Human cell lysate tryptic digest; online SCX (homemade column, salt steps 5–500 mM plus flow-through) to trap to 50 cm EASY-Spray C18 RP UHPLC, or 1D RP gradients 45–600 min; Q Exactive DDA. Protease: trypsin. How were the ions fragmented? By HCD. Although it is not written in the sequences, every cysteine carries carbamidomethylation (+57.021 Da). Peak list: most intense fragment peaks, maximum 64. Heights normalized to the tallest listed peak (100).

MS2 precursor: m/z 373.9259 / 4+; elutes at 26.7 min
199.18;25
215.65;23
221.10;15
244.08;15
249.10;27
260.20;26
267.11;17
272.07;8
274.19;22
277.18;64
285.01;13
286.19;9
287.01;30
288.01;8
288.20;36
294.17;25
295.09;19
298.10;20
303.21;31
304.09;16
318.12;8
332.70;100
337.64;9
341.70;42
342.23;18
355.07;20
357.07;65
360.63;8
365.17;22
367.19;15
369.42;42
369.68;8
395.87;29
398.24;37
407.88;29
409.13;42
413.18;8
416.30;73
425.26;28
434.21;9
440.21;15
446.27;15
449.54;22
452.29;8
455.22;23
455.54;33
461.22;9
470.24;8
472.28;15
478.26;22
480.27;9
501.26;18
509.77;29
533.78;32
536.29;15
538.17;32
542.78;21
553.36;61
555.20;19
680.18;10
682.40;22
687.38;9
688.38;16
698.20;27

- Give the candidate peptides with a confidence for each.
  * [-17.0265]-QCHECIEHIRK - secure

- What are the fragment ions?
  244.08 (a2), 249.10 (internal HE-18), 267.11 (internal HE), 272.07 (b2), 277.18 (y4(2+)), 286.19 (y2-17), 298.10 (internal CH), 303.21 (y2), 332.70 (y5-18(2+)), 341.70 (y5(2+)), 369.42 (p-18(4+)), 369.68 (p-18(4+) isotope), 398.24 (y6(2+)), 407.88 (y9(3+)), 409.13 (b3), 416.30 (y3), 461.22 (y10(3+)), 478.26 (y7(2+)), 533.78 (y8-18(2+)), 536.29 (internal EHIR), 538.17 (b4), 542.78 (y8(2+)), 553.36 (y4), 680.18 (b5-18), 682.40 (y5), 698.20 (b5)

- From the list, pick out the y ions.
  y2, y3, y4, y5, y6, y7, y8, y9 and y10.